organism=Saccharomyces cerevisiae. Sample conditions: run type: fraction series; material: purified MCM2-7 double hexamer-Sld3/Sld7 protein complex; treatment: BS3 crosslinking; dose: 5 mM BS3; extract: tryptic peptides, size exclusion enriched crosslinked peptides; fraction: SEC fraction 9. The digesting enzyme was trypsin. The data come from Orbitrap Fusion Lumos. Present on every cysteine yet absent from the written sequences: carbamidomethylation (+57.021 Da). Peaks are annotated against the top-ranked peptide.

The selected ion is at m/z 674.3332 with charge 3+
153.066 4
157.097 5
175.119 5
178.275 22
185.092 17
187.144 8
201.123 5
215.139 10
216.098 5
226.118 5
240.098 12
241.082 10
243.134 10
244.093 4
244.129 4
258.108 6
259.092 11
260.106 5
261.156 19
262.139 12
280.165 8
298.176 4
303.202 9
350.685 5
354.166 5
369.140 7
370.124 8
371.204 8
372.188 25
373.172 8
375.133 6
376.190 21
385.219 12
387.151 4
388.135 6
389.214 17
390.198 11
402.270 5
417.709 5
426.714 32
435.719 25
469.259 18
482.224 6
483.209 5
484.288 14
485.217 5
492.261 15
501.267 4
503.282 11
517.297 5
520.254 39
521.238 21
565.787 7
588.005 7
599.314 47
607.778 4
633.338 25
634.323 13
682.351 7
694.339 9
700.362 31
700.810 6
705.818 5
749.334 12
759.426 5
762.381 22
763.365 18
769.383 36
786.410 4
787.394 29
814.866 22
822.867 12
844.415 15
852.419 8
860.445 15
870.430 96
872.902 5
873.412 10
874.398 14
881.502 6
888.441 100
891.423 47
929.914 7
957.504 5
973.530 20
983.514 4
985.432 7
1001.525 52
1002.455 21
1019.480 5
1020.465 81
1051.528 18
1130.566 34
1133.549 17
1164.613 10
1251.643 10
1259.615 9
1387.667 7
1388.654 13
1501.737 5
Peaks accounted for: 187.14: TI-CO internal, 215.14: TI internal, 241.08: EQ(deam)-H2O internal, 243.13: IE internal, 244.13: y2-NH3, 259.09: EQ(deam) internal, 260.11: MQ internal, 261.16: y2, 350.69: b6++, 370.12: EQ(deam)E-H2O internal, 371.20: y3-H2O, 372.19: y3-NH3, 385.22: b3, 388.14: EQ(deam)E internal, 389.21: y3, 435.72: b8-H2O++, 484.29: b4, 492.26: b9-H2O++, 501.27: b9++, 520.25: y4, 565.79: b10++, 599.31: b5, 633.34: y5, 682.35: b6-H2O, 700.36: b6, 762.38: y6, 769.38: b7-H2O, 787.39: b7, 860.45: a8, 870.43: b8-H2O, 873.41: y7-H2O, 874.40: y7-NH3, 888.44: b8, 891.42: y7, 973.53: a9, 983.51: b9-H2O, 1001.53: b9, 1002.46: y8-H2O, 1020.47: y8, 1130.57: b10, 1133.55: y9, 1259.62: b11, 1388.65: b12, 1501.74: b13
Best hit: RLDVDTSTIEQ(deam)ELMQNK
Match probability: 55%
Next best: RLDVDTSTIEQELMQ(deam)NK (20%); RLDVDTSTIEQELMQN(deam)K (15%)
Same sequence; the site is what is uncertain.
Source protein: DNA replication licensing factor MCM4 (MCM4, P30665)
Protein's organism: Saccharomyces cerevisiae